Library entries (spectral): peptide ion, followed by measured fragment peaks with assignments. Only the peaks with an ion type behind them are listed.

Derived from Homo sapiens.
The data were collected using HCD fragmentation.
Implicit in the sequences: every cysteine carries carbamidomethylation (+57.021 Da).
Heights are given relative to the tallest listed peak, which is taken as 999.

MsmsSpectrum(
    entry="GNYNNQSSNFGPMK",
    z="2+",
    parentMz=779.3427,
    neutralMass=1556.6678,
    x=[1223.54, 1109.50, 995.46, 978.43, 867.40, 693.34, 685.29, 579.29, 563.22, 546.19, 432.23, 432.15, 375.21, 335.13, 318.11, 278.11, 250.12, 229.09, 172.07, 155.04, 147.11, 136.08, 130.09, 129.10, 120.08, 101.07],
    h=[275, 330, 254, 198, 701, 123, 94, 296, 85, 106, 766, 79, 441, 148, 85, 255, 115, 139, 484, 101, 500, 999, 227, 834, 94, 101],
    label=["y11", "y10", "y9", "y9-NH3", "y8", "y6", "y12-NH3^2", "y5", "b5", "b5-NH3", "y4", "b4-NH3", "y3", "b3", "b3-NH3", "internal NY", "internal NY-CO", "internal NN", "b2", "b2-NH3", "y1", "imm Y", "y1-NH3", "y1-H2O", "imm F", "imm Q"]
)
Confidence: confident, 99%

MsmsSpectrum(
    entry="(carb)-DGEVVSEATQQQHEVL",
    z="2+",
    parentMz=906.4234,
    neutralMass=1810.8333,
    x=[1368.68, 1351.66, 1269.61, 1252.59, 1251.59, 1182.58, 1053.53, 982.49, 881.45, 864.43, 830.35, 753.39, 741.30, 736.37, 735.38, 630.27, 625.33, 612.26, 608.31, 607.32, 543.24, 525.23, 523.22, 497.27, 444.17, 426.16, 416.18, 366.18, 345.10, 327.09, 317.11, 286.14, 267.11, 229.12, 216.06, 187.07, 159.04, 110.07, 102.05],
    h=[168, 39, 368, 63, 58, 72, 140, 142, 39, 48, 31, 75, 63, 54, 37, 51, 50, 55, 33, 34, 353, 32, 36, 116, 999, 68, 94, 32, 987, 117, 64, 89, 44, 31, 118, 210, 58, 38, 52],
    label=["y12", "y12-NH3", "y11", "y11-NH3", "y11-H2O", "y10", "y9", "y8", "y7", "y7-NH3", "b8", "y6", "b7-H2O", "y6-NH3", "y6-H2O", "b6", "y5", "b6-H2O", "y5-NH3", "y5-H2O", "b5", "b5-H2O", "internal QQHE", "y4", "b4", "b4-H2O", "a4", "internal HEV", "b3", "b3-H2O", "a3", "internal GEV", "internal HE", "internal EV", "b2", "internal GE", "b1", "imm H", "imm E"]
)
Confidence: confident, 99%

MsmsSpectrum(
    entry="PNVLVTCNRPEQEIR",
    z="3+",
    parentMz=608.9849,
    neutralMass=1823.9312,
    x=[864.44, 855.93, 807.42, 771.40, 757.89, 701.35, 651.81, 601.29, 545.31, 424.25, 396.26, 311.17, 288.20, 283.18, 214.12, 213.16, 212.10, 201.12, 186.12, 184.11, 175.12, 133.04],
    h=[465, 65, 476, 102, 690, 596, 304, 51, 64, 54, 46, 321, 374, 52, 47, 68, 999, 47, 119, 157, 222, 364],
    label=["y14^2", "y14-NH3^2", "y13^2", "y6", "y12^2", "y11^2", "y10^2", "y9^2", "y4", "b4", "a4", "b3", "y2", "a3", "internal NV", "internal VL", "b2", "internal VT", "internal NV-CO", "a2", "y1", "imm C(cam)"]
)
Confidence: confident, 99%

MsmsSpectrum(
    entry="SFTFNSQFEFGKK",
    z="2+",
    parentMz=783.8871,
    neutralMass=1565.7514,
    x=[1332.66, 1315.64, 1231.61, 1214.58, 1084.54, 1067.51, 970.50, 866.44, 755.41, 666.83, 616.31, 608.34, 590.33, 542.77, 479.30, 465.22, 363.17, 349.15, 345.16, 336.16, 333.19, 332.23, 318.15, 277.12, 262.12, 259.11, 249.12, 235.11, 231.11, 221.13, 216.10, 207.11, 186.12, 147.11, 130.09, 129.10, 120.08],
    h=[151, 54, 188, 70, 494, 185, 396, 118, 278, 87, 74, 149, 54, 66, 381, 74, 59, 51, 75, 246, 87, 161, 431, 60, 57, 57, 161, 346, 84, 380, 52, 999, 157, 105, 103, 334, 514],
    label=["y11", "y11-NH3", "y10", "y10-NH3", "y9", "y9-NH3", "y8", "y7-NH3", "y6", "y11^2", "y10^2", "y5", "y5-H2O", "y9^2", "y4", "b4-H2O", "internal TFN", "internal FNS", "internal TFN-H2O", "b3", "internal FGK", "y3", "b3-H2O", "internal FE", "internal FN", "internal FE-H2O", "internal FT", "b2", "internal FT-H2O", "internal FT-CO", "internal SQ", "a2", "internal GK", "y1", "y1-NH3", "y1-H2O", "imm F"]
)
Confidence: fairly confident, 90%

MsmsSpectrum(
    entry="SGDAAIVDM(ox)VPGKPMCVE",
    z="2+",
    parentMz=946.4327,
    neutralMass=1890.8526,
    x=[1490.70, 1377.62, 1313.62, 1278.55, 1214.55, 1163.52, 1016.49, 975.44, 917.42, 876.37, 820.36, 671.30, 635.25, 614.31, 586.32, 515.25, 511.27, 497.23, 488.20, 487.25, 461.21, 407.16, 402.16, 389.13, 384.15, 374.17, 362.14, 331.12, 313.11, 283.18, 260.11, 260.09, 258.11, 256.16, 232.11, 187.07, 143.08],
    h=[49, 207, 60, 184, 59, 80, 107, 101, 999, 118, 42, 74, 299, 141, 44, 394, 54, 108, 95, 108, 45, 68, 693, 85, 254, 70, 83, 132, 77, 377, 44, 164, 67, 78, 51, 38, 64],
    label=["y13", "y12", "y12-CH4SO", "y11", "y11-CH4SO", "y10", "y9", "b10", "y8", "b9", "y7", "internal PGKPMC", "y5", "b7", "a7", "b6", "internal PGKPM", "b6-H2O", "internal PMCV", "a6", "internal VDM(ox)V", "y3", "b5", "internal PMC", "b5-H2O", "a5", "internal VDM(ox)", "b4", "b4-H2O", "internal PGK", "internal CV", "b3", "internal DAA", "internal AAI", "internal CV-CO", "internal DA", "internal AA"]
)
Confidence: confident, 99%

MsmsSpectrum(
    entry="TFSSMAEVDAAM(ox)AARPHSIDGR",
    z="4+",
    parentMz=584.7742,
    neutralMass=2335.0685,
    x=[957.46, 925.46, 891.93, 859.93, 856.41, 824.41, 791.89, 781.40, 759.89, 742.36, 736.30, 710.36, 684.84, 652.85, 649.33, 617.33, 613.81, 607.26, 581.81, 540.29, 528.27, 504.77, 469.25, 377.15, 332.13, 318.15, 249.12, 232.14, 221.13, 219.08, 203.09, 201.12, 201.09, 191.09, 175.12, 175.09, 175.07, 173.09, 143.08, 120.08],
    h=[50, 44, 300, 210, 187, 167, 305, 89, 233, 401, 35, 232, 149, 178, 142, 184, 138, 35, 105, 151, 42, 68, 32, 70, 51, 43, 152, 412, 999, 41, 53, 44, 172, 55, 110, 42, 33, 67, 41, 163],
    label=["y18^2", "y18-CH4SO^2", "y17^2", "y17-CH4SO^2", "y16^2", "y16-CH4SO^2", "y15^2", "y7", "y15-CH4SO^2", "y14^2", "b7-H2O", "y14-CH4SO^2", "y13^2", "y13-CH4SO^2", "y12^2", "y12-CH4SO^2", "y11^2", "b6-H2O", "y11-CH4SO^2", "y10^2", "y15^3", "y9^2", "y8^2", "internal SSMA", "internal MAE", "b3-H2O", "b2", "y2", "a2", "internal SM", "internal MA", "internal SI", "internal AE", "internal SM-CO", "y1", "internal MA-CO", "internal SS", "internal AE-CO", "internal AA", "imm F"]
)
Confidence: confident, 99%